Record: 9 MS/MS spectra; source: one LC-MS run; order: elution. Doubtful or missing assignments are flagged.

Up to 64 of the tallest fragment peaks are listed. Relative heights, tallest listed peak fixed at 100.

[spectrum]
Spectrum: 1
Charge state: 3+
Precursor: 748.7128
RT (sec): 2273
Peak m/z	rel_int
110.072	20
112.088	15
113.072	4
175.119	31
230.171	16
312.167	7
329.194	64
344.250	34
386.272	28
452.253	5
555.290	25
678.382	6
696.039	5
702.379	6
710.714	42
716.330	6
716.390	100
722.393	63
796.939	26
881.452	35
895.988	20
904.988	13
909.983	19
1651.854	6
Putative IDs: {"(+229.16)-RPPEGHPTPRPAS(+79.97)PEPGR": "70%", "(+229.16)-RPPEGHPT(+79.97)PRPASPEPGR": "20%"}
The doubt is over which residue is modified.
Fragment ions (best match): 110.072 imm(H); 112.088 imm(R-NH3); 175.119 y1; 230.171 tag ion; 312.167 y3-NH3; 329.194 y3; 386.272 b1; 452.253 b6++; 555.290 y5

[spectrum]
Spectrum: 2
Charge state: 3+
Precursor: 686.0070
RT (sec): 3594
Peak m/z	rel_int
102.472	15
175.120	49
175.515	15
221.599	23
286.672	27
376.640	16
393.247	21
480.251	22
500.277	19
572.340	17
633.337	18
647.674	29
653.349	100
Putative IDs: {"(+229.16)-RADQLADESLES(+79.97)TRR": "25%", "(+229.16)-RADQLADES(+79.97)LESTRR": "25%", "(+229.16)-RADQLADESLEST(+79.97)RR": "10%", "anything else": "40%"}
The doubt is over which residue is modified.
Fragment ions (best match): 175.120 y1; 286.672 b3++; 480.251 y8-H3PO4++; 500.277 b7++; 572.340 b3; 653.349 precursor-H3PO4+++

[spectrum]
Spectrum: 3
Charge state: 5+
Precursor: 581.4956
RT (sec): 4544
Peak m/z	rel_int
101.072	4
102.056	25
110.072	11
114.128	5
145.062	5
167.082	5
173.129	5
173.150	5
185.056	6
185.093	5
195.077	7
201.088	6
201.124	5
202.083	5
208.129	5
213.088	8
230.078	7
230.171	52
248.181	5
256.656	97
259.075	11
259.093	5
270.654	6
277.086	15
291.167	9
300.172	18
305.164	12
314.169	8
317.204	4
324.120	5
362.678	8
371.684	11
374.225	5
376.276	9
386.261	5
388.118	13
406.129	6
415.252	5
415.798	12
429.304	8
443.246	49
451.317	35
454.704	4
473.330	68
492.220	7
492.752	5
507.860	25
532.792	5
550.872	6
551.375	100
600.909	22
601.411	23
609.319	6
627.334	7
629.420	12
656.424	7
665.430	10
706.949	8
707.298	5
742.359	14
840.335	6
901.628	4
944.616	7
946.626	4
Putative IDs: {"(+229.16)-SGS(+79.97)PSDNSGAEEM(+15.99)EVSLAK(+229.16)PK(+229.16)": "99%"}
Fragment ions: 102.056 imm(E); 145.062 internal-SG; 167.082 internal-PS-H2O; 173.129 internal-SL-CO; 185.093 internal-PS; 201.088 internal-AE; 201.124 internal-SL; 202.083 internal-NS; 230.078 internal-DN; 230.171 tag ion; 259.075 internal-EM(+15.99)-H2O; 259.093 internal-EE; 277.086 internal-EM(+15.99); 317.204 b1; 374.225 b2; 376.276 y1; 388.118 internal-EEM(+15.99)-H2O; 406.129 internal-EEM(+15.99); 415.798 y3++; 429.304 internal-AK(+229.16); 443.246 b3-H3PO4; 451.317 y4++; 473.330 y2; 507.860 y5++; 551.375 y6++; 600.909 y7++; 601.411 y7++ iso1; 627.334 b5-H3PO4; 629.420 internal-SLAK(+229.16); 656.424 y8-H2O++; 665.430 y8++; 707.298 b5-H2O; 742.359 b6-H3PO4; 840.335 b6; 901.628 y4

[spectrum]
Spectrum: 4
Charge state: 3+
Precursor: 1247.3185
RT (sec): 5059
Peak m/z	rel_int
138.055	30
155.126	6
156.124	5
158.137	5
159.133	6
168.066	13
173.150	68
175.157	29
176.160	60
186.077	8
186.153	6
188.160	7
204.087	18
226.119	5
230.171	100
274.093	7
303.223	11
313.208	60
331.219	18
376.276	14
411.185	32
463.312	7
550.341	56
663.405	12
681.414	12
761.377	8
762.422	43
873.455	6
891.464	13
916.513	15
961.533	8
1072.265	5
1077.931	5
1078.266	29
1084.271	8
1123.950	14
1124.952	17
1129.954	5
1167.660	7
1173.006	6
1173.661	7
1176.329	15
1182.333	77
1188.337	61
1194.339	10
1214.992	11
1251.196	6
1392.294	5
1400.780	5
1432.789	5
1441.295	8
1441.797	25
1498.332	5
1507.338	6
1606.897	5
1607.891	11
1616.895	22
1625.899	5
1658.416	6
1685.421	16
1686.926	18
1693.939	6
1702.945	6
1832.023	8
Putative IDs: {"(+229.16)-T(+79.97)PALS(+79.97)PQRPLTTQQPQSGTLK(+229.16)EPDSSK(+229.16)": "90%"}
Fragment ions: 230.171 tag ion; 376.276 y1; 411.185 b1; 463.312 y2; 550.341 y3; 681.414 y8++; 761.377 b5-H3PO4; 762.422 y5; 873.455 y6-H2O; 891.464 y6; 916.513 y13++; 1432.789 y22-NH3++; 1441.295 y22++; 1441.797 y22++ iso1; 1606.897 y11; 1832.023 y13

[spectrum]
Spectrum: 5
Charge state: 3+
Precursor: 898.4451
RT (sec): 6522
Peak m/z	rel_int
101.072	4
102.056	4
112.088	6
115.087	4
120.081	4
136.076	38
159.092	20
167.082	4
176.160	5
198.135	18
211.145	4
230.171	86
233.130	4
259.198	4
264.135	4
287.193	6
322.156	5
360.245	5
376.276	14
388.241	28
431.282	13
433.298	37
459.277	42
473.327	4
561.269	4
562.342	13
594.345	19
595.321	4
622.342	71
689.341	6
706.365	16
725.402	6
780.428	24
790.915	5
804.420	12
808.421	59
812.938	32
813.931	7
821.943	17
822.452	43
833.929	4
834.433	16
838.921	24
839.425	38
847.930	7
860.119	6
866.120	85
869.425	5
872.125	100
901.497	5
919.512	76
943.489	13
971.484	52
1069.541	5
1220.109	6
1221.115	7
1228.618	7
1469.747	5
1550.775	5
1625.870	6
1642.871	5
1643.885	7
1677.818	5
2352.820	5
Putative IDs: {"(+229.16)-GTAYWYPPGSAARS(+79.97)PPYEGK(+229.16)": "98%"}
Fragment ions: 102.056 imm(E); 112.088 imm(R-NH3); 136.076 imm(Y); 159.092 imm(W); 230.171 tag ion; 259.198 a1; 287.193 b1; 360.245 a2; 376.276 y1; 388.241 b2; 431.282 a3; 433.298 y2; 459.277 b3; 562.342 y3; 594.345 a4; 622.342 b4; 725.402 y4; 780.428 a5; 804.420 b13++; 808.421 b5; 812.938 y14-H3PO4++; 822.452 y5; 838.921 b14-H3PO4++; 839.425 b14-H3PO4++ iso1; 901.497 y6-H2O; 919.512 y6; 943.489 a6; 971.484 b6

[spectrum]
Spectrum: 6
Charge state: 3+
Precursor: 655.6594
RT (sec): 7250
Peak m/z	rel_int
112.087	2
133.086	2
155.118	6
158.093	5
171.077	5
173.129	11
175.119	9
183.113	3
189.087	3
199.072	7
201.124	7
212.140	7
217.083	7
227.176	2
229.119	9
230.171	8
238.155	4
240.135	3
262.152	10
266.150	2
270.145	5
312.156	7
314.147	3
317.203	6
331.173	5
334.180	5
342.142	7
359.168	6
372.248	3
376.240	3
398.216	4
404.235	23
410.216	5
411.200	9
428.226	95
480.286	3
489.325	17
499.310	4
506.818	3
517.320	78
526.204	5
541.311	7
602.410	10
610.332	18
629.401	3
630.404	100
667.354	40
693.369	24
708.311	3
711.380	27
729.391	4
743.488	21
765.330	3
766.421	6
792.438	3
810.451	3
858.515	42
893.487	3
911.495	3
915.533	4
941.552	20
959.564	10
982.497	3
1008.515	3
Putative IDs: {"(+229.16)-SSLLLDTVTS(+79.97)IPS(+79.97)SR": "75%", "(+229.16)-SSLLLDTVT(+79.97)SIPS(+79.97)SR": "15%", "(+229.16)-SSLLLDTVTS(+79.97)IPSS(+79.97)R": "5%"}
The doubt is over which residue is modified.
Fragment ions (best match): 112.087 imm(R-NH3); 158.093 y1-NH3; 173.129 internal-SL-CO; 175.119 y1; 183.113 internal-SL-H2O; 189.087 internal-DT-CO; 199.072 internal-DT-H2O; 201.124 internal-SL; 217.083 internal-DT; 227.176 internal-LL; 229.119 internal-LD; 230.171 tag ion; 262.152 y2; 317.203 b1; 331.173 y3-H3PO4; 376.240 a2; 404.235 b2; 428.226 y4-H3PO4; 489.325 a3; 499.310 b3-H2O; 517.320 b3; 526.204 y4; 541.311 y5-H3PO4; 602.410 a4; 630.404 b4; 708.311 y6-H3PO4; 743.488 b5; 858.515 b6; 941.552 b7-H2O; 959.564 b7

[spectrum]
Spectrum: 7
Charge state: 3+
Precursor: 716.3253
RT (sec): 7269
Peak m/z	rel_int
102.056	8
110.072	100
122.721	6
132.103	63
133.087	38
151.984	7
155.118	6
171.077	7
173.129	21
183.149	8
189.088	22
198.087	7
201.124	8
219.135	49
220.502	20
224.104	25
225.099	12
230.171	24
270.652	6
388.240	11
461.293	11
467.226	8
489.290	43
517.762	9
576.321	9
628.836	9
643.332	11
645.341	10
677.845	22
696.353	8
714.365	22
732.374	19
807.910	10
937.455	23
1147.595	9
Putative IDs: {"(+229.16)-SATSSS(+79.97)PGS(+79.97)PIHSLETSL": "35%", "(+229.16)-SATSSS(+79.97)PGSPIHS(+79.97)LETSL": "20%", "(+229.16)-SATSS(+79.97)SPGS(+79.97)PIHSLETSL": "15%", "(+229.16)-SATSS(+79.97)SPGSPIHS(+79.97)LETSL": "10%", "anything else": "20%"}
The doubt is over which residue is modified.
Fragment ions (best match): 102.056 imm(E); 110.072 imm(H); 132.103 y1; 171.077 internal-TS-H2O; 189.088 internal-TS; 201.124 y2-H2O; 219.135 y2; 225.099 internal-HS; 230.171 tag ion; 388.240 b2; 461.293 a3; 467.226 internal-HSLE; 489.290 b3; 576.321 b4; 645.341 b5-H2O; 732.374 b6-H3PO4

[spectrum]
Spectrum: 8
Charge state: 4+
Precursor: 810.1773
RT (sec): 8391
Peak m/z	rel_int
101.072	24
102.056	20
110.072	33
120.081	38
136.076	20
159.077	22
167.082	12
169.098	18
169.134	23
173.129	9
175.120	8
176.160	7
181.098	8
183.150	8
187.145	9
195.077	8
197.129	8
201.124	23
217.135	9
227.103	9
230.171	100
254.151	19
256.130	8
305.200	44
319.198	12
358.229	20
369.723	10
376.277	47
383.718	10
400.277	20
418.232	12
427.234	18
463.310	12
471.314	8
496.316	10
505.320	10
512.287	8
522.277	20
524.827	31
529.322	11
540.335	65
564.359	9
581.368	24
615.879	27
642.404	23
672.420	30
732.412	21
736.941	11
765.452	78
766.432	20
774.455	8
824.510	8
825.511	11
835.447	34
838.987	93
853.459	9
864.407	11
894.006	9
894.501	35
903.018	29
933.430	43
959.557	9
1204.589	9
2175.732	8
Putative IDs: {"(+229.16)-QLS(+79.97)PESLGTLQFGELS(+79.97)LGK(+229.16)EEK(+229.16)": "99%"}
Fragment ions: 101.072 imm(Q); 102.056 imm(E); 120.081 imm(F); 159.077 internal-GT; 173.129 internal-SL-CO; 201.124 internal-SL; 227.103 internal-PE; 230.171 tag ion; 358.229 b1; 376.277 y1; 471.314 b2; 496.316 y4++; 505.320 y2; 524.827 y5++; 540.335 b3-H3PO4; 581.368 y6++; 615.879 y7-H3PO4++; 672.420 y8-H3PO4++; 736.941 y9-H3PO4++; 765.452 y10-H3PO4++; 766.432 b5-H3PO4; 838.987 y11-H3PO4++; 853.459 b6-H3PO4; 864.407 b5; 903.018 y12-H3PO4++; 933.430 b6-H2O; 959.557 y13-H3PO4++; 1204.589 b9-H2O

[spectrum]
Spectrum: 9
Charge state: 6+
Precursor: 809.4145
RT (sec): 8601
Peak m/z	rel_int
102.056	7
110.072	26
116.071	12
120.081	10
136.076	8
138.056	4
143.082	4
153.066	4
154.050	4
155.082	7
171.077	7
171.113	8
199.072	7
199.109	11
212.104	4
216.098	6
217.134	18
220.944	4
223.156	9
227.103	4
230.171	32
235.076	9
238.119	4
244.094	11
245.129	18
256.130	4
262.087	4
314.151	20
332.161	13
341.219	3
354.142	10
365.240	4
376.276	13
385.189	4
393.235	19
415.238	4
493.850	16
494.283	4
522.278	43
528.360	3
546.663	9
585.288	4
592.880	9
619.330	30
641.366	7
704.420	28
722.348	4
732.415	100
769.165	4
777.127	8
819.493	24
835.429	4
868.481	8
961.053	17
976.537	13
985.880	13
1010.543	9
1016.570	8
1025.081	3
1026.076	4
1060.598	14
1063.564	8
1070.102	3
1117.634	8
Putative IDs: {"(+229.16)-YEPIPFSASM(+15.99)NESTPTGITDHIAQGPEPNLEES(+79.97)PK(+229.16)RK(+229.16)": "90%"}
Fragment ions: 102.056 imm(E); 110.072 imm(H); 120.081 imm(F); 136.076 imm(Y); 155.082 internal-GP; 171.113 internal-GI; 199.109 internal-TP; 212.104 internal-PN; 216.098 internal-NE-CO; 217.134 internal-PF-CO; 227.103 internal-EP; 230.171 tag ion; 235.076 internal-SM(+15.99); 238.119 internal-PTG-H2O; 244.094 internal-NE; 245.129 internal-PF; 256.130 internal-PTG; 262.087 internal-M(+15.99)N; 314.151 internal-PFS-H2O; 332.161 internal-PFS; 354.142 internal-TDH; 365.240 a1; 376.276 y1; 393.235 b1; 493.850 y4++; 494.283 a2; 522.278 b2; 528.360 y5-H3PO4++; 585.288 internal-PTGITD; 592.880 y6-H3PO4++; 619.330 b3; 704.420 a4; 732.415 b4; 819.493 y10-H3PO4++; 868.481 y10++; 961.053 y13-H3PO4++; 976.537 b6; 1025.081 y14-H3PO4++; 1060.598 y15-H3PO4++; 1063.564 b7

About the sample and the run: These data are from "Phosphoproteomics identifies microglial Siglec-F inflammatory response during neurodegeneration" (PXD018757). Source species: Mus musculus. Urea lysis, trypsin digestion, TMT 6/10-plex labelling, pTyr IP plus IMAC, pSer/pThr motif IP, high-pH fractionation, Fe-NTA; nanoLC-MS/MS on Q Exactive Plus/HF-X Orbitrap, HCD. Experimental condition: method: TMT labelled, phosphopeptide enrichment, LC-MS/MS. The digest was prepared with trypsin. Ions fragmented via HCD.